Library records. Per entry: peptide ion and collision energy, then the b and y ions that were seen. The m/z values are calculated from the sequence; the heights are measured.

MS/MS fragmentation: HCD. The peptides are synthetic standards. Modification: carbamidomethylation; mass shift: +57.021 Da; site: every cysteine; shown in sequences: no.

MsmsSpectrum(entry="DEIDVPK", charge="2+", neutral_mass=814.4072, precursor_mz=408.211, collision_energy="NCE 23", peak_list=[(147.11, 5, "y1"), (244.17, 61, "y2"), (245.08, 80, "b2"), (286.18, 5, "y5^2+"), (343.23, 13, "y3"), (358.16, 5, "b3"), (458.26, 49, "y4"), (473.19, 7, "b4"), (571.34, 100, "y5"), (572.26, 2, "b5"), (700.39, 2, "y6")])

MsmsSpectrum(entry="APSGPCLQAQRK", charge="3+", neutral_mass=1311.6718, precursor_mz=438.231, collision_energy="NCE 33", peak_list=[(147.11, 4, "y1"), (169.10, 14, "b2"), (251.66, 3, "y4^2+"), (256.13, 1, "b3"), (303.21, 7, "y2"), (313.15, 2, "b4"), (315.69, 2, "y5^2+"), (372.23, 5, "y6^2+"), (410.20, 1, "b5"), (431.27, 14, "y3"), (452.25, 7, "y7^2+"), (500.77, 54, "y8^2+"), (502.31, 47, "y4"), (529.28, 46, "y9^2+"), (570.23, 6, "b6"), (572.80, 100, "y10^2+"), (621.32, 16, "y11^2+"), (630.37, 43, "y5"), (743.45, 21, "y6"), (903.48, 14, "y7"), (1000.54, 4, "y8"), (1057.56, 3, "y9"), (1144.59, 3, "y10")])

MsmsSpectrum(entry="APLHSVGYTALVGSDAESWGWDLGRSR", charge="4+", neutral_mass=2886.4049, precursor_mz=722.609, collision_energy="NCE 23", peak_list=[(463.74, 7, "b9^2+"), (499.26, 19, "b10^2+"), (555.80, 18, "b11^2+"), (588.36, 3, "y5"), (593.28, 6, "y16^3+"), (605.34, 7, "b6"), (610.30, 3, "y10^2+"), (630.97, 2, "y17^3+"), (633.85, 3, "b13^2+"), (674.82, 3, "y11^2+"), (710.34, 8, "y12^2+"), (767.86, 6, "y13^2+"), (811.37, 16, "y14^2+"), (825.43, 3, "b8"), (839.88, 100, "y15^2+"), (889.42, 41, "y16^2+"), (926.47, 3, "b9"), (945.96, 12, "y17^2+"), (981.48, 4, "y18^2+"), (997.51, 15, "b10"), (1110.59, 11, "b11")])

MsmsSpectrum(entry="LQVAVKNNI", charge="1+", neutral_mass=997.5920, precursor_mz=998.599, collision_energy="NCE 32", peak_list=[(242.15, 82, "b2"), (246.14, 3, "y2"), (341.22, 74, "b3"), (360.19, 11, "y3"), (412.26, 100, "b4"), (488.28, 93, "y4"), (511.32, 34, "b5"), (587.35, 27, "y5"), (639.42, 6, "b6"), (658.39, 17, "y6"), (753.46, 26, "b7"), (757.46, 10, "y7"), (867.50, 16, "b8"), (885.52, 6, "y8")])